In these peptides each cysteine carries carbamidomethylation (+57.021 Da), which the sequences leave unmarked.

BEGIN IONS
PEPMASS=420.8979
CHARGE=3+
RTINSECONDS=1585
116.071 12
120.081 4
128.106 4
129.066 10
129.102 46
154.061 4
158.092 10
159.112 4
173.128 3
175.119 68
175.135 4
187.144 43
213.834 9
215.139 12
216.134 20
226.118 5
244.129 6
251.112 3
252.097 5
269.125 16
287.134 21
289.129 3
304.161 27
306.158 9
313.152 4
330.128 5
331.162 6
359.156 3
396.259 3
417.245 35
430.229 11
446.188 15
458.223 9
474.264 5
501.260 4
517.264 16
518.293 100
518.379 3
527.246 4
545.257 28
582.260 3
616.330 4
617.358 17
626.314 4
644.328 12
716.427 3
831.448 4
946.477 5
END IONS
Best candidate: VSKDDVVTIER
Probability correct: 99%
Modifications: none | Chemical formula: C53H93N15O20 | Monoisotopic mass: 1259.6721 Da | Precursor mass error: -0.2 ppm | Intensity explained: 76% | Bonds covered: 8 of 10
Explained peaks: y1-NH3 = 158.09; a2 = 159.11; y1 = 175.12; internal-TI-CO = 187.14; internal-TI = 215.14; internal-SK = 216.13; internal-KD = 244.13; y2-NH3 = 287.13; y2 = 304.16; internal-SKD-H2O = 313.15; internal-DDV = 330.13; internal-SKD = 331.16; internal-KDD = 359.16; y3 = 417.25; b4 = 430.23; internal-SKDD = 446.19; internal-KDDV = 458.22; a5 = 517.26; y4 = 518.29; b5-H2O = 527.25; b5 = 545.26; a6 = 616.33; y5 = 617.36; b6-H2O = 626.31; b6 = 644.33; y6 = 716.43; y7 = 831.45; y8 = 946.48

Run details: The biological source of the sample is Hyphomicrobium sp. MC8b. Sample conditions: strain: MC8b; material: cells; medium: mineral minimal medium; time: exponential phase; genome: PRJEB40967. Proteins were digested with trypsin. MS used: Q Exactive HF.